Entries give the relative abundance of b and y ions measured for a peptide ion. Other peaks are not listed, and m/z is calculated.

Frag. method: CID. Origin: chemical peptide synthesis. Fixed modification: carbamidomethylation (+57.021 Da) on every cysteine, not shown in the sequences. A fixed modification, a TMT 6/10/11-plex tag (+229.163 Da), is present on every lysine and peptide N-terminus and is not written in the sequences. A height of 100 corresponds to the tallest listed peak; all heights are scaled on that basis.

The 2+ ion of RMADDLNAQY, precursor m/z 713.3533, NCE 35
622.816   100 b_9++,
818.403   46 b_5+,
409.705   36 b_5++,
608.304   34 y_5+,
523.269   31 b_7++,
703.376   28 b_4+,
558.787   24 b_8++,
1116.567   19 b_8+,
1045.530   9 b_7+,
931.487   7 b_6+,
310.140   4 y_2+,
588.349   4 b_3+,
386.271   3 b_1+,
466.247   3 b_6++,
381.177   2 y_3+,
517.312   2 b_2+,
1244.625   2 b_9+,
495.220   1 y_4+

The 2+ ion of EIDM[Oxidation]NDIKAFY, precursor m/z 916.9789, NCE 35
587.324   100 b_3+,
826.442   86 b_10++,
870.529   86 y_5+,
752.908   57 b_9++,
963.429   57 b_6+,
1246.634   57 y_8+,
717.389   43 b_8++,
359.213   14 b_1+,
472.297   14 b_2+,
757.445   14 y_4+

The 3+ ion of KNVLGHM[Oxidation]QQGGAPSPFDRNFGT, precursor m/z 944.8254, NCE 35
848.472   100 b_12++,
1137.532   100 y_10+,
913.624   69 b_4+,
594.299   46 y_5+,
554.356   38 b_6++,
1120.088   38 b_17++,
701.471   31 b_2+,
755.932   31 b_9++,
953.448   31 y_8+,
1322.612   31 y_13+,
691.903   23 b_8++,
812.953   23 b_11++,
970.645   23 b_5+,
1107.704   23 b_6+,
457.315   15 b_4++,
627.873   15 b_7++,
784.443   15 b_10++,
800.539   15 b_3+,
896.998   15 b_13++,
931.916   15 y_17++,
1040.480   15 y_9+,
1208.569   15 y_11+,
1265.591   15 y_12+,
485.826   8 b_5++,
709.326   8 y_6+,
856.395   8 y_7+,
863.386   8 y_16++,
1578.729   8 y_15+

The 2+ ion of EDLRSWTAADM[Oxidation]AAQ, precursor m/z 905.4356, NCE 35
687.846   100 b_10++,
832.401   46 b_13++,
474.240   30 b_2+,
796.882   19 b_12++,
1336.631   19 y_12+,
761.364   8 b_11++,
1374.685   8 b_10+,
743.425   5 b_4+,
1016.536   5 b_6+,
1188.621   5 b_8+,
359.213   3 b_1+,
630.333   3 b_9++,
1117.584   3 b_7+,
1259.658   3 b_9+